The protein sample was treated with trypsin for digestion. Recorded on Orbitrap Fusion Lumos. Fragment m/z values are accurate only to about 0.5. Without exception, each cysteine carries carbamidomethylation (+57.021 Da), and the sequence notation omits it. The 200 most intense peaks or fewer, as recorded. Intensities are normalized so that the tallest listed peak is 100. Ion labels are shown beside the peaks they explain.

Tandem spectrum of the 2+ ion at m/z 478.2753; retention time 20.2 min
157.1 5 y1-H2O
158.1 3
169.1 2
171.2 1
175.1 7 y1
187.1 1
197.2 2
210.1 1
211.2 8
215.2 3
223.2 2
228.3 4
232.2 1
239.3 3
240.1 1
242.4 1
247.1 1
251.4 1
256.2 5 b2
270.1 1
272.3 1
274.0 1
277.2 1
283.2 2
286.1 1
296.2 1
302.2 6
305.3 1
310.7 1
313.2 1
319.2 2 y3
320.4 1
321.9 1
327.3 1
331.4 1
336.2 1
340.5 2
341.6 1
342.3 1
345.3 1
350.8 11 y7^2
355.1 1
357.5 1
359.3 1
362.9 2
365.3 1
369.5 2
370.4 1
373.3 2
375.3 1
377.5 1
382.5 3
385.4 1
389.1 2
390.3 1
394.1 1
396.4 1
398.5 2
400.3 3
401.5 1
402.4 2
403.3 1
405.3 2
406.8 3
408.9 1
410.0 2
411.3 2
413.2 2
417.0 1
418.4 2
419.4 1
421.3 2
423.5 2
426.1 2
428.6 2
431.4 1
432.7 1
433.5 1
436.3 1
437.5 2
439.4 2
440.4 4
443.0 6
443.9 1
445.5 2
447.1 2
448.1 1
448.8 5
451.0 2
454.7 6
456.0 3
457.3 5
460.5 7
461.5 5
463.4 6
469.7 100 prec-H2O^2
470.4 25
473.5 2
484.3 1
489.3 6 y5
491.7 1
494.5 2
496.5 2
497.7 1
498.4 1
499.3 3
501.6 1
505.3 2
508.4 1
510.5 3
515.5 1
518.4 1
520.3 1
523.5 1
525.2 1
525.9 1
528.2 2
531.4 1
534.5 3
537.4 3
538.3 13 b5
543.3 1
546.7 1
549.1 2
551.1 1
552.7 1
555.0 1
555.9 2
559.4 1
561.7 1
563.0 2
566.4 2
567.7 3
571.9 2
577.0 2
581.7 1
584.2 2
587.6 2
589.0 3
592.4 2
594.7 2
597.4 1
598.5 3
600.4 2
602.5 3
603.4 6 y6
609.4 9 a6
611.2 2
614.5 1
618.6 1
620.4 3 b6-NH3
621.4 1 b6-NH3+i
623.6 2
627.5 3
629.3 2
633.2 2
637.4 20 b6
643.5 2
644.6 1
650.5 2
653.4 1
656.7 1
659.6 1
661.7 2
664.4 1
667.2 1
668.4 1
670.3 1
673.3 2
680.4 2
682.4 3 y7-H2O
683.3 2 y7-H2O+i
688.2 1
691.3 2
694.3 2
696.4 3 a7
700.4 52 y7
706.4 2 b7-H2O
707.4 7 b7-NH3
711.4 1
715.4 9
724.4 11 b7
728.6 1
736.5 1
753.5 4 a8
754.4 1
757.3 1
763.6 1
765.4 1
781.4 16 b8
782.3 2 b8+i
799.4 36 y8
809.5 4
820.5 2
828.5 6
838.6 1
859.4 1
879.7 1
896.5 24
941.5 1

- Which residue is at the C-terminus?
  The residue is arginine (R).

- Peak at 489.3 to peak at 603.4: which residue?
  The peaks are 114.1 apart, matching asparagine (N) with residue mass 114.0.

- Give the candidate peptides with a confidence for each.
  RVPNAVSGR
Posterior probability: 99%
Next best: n/a

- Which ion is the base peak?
  You are looking at prec-H2O^2 at m/z 469.7, which corresponds to the whole peptide after loss of water.

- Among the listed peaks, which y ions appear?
  y1, y3, y5, y6, y7 and y8.